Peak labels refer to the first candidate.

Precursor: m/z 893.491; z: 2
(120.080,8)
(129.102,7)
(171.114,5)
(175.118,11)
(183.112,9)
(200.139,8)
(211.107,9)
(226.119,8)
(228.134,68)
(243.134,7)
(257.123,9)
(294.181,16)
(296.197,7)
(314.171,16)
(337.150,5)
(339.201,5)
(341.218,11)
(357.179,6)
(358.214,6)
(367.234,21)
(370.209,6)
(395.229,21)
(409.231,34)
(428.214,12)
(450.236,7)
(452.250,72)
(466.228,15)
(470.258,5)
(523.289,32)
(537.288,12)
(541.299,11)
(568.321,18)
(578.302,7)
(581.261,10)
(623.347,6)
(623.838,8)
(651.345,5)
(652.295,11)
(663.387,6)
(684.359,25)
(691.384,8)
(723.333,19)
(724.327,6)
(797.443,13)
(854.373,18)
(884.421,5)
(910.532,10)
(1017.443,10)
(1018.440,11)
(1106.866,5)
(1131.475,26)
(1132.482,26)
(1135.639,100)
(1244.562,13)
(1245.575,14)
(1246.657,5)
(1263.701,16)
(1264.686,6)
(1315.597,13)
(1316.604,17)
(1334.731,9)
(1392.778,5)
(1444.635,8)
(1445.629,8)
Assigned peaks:
- 175.118: y1 +R
- 409.231: y3 +PH
- 537.288: y4 +Q
- 684.359: y5 +F
- 797.443: y6 +I
- 910.532: y7 +L
- 1135.639: y9 +PQ
- 568.321: y9++
- 1263.701: y10 +Q
- 1334.731: y11 +A
- 395.229: b4
- 452.250: b5 +G
- 523.289: b6 +A
- 651.345: b7 +Q
- 1246.657: y10-NH3
- 623.838: y10-NH3++
- 367.234: a4
- 623.347: a7
- 171.114: int. GI
- 226.119: int. QP
- 257.123: int. GAQ
- 339.201: int. PQL
- 370.209: int. LGAQ
- 120.080: immonium F
Peptide: [Gln->pyro-Glu]-QGILGAQPQLIFQPHR (99%)
Modified residues: cyclisation to pyroglutamate on the N-terminus
Theoretical neutral mass: 1784.9686 Da
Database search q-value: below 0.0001
Protein: Cell cycle and apoptosis regulator protein 2 (CCAR2, Q8N163)
Residues: 139-154
Precursor neutral mass: 1784.967 Da
Residues the ladder does not order: Q1-L4, P8-Q9, P14-H15
Probable co-eluting peptide: LNLEAINYMAADGDFK/2 at m/z 892.93, with b2 228.134, y2 294.181, b3 341.218, y4 466.228, b4 470.258, b5 541.299, y6 652.295, y7 723.333, y8 854.373, y10 1131.475, y11 1244.562, y12 1315.597, y13 1444.635

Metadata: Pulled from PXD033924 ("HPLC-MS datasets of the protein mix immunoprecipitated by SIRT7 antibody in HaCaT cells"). This sample is of Homo sapiens origin. Sample details: strain: HaCaT; material: keratinocyte cell lysate; medium: DMEM with 10% fetal bovine serum. Digestion enzyme: trypsin. Mass spectrometer: Orbitrap Fusion. Fragmentation method: HCD.